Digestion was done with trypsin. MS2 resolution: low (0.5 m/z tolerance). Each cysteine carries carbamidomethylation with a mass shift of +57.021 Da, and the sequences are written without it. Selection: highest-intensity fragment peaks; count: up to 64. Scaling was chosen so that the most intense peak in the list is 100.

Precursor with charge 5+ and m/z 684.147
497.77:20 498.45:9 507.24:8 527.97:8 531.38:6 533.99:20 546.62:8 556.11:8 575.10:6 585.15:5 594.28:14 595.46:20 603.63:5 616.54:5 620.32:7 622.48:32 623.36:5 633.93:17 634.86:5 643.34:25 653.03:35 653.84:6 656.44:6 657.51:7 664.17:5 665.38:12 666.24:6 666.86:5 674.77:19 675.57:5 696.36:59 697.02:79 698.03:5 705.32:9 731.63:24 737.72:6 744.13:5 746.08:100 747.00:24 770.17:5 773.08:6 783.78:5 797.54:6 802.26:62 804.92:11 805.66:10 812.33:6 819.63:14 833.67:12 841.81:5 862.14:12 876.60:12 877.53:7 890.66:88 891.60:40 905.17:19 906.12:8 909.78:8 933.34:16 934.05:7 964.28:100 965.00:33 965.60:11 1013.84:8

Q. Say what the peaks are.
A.
* 498.45 = b9(2+)
* 507.24 = y4
* 594.28 = b17(3+)
* 595.46 = y10(2+)
* 620.32 = y5
* 643.34 = b18(3+)
* 653.03 = y18(3+) or y11(2+)
* 696.36 = y12(2+)
* 705.32 = b20(3+)
* 746.08 = y13(2+)
* 804.92 = b14(2+)
* 819.63 = y14(2+)
* 833.67 = b15(2+)
* 862.14 = b16(2+)
* 876.60 = y16(2+) or b24(3+)
* 890.66 = b17(2+)
* 905.17 = y17(2+)
* 909.78 = b25(3+)
* 933.34 = b26(3+)
* 964.28 = b18(2+)

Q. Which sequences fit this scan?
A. LVVRPSPFVTHNNFGGGFVSDQDRVALNSMR
Conf.: 0.99

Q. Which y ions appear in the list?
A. y4, y5, y10, y12, y13, y14 and y17.

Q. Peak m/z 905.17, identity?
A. m/z 905.17 is identified as y17(2+), representing the last 17 residues (GGGFVSDQDRVALNSMR), charge 2+.

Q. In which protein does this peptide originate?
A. Phosphofructokinase domain-containing protein (CHLRE_12g553250v5, A8IYM0), residues 68 to 98.

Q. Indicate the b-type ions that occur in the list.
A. b9, b14, b15, b16, b17, b18, b20, b25 and b26.